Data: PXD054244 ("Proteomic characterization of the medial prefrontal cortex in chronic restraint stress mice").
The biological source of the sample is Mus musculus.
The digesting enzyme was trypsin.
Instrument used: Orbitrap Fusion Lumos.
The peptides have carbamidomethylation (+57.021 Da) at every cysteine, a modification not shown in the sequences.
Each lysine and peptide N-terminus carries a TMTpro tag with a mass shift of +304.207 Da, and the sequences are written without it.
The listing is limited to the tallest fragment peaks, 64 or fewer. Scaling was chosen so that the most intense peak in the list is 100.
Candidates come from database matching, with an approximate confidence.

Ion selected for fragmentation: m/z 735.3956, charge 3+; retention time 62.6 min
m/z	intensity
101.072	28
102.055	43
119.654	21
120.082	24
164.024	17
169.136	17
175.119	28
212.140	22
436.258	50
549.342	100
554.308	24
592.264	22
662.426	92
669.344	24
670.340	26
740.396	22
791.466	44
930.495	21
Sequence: MLIEQLENFLDEIHR (99%)
Elemental formula: C92[13C]7H159N23[15N]2O29S
Calculated monoisotopic mass: 2203.1632 Da
Precursor error: +0.8 ppm
Taxon: Mus musculus
Precursor neutral mass: 2203.165 Da
Labelled peaks: 101.07 = Imm-Q | 102.06 = Imm-E | 120.08 = Imm-F | 175.12 = y1 | 436.26 = b1 | 549.34 = b2 | 554.31 = y4 | 662.43 = b3 | 669.34 = y5 | 791.47 = b4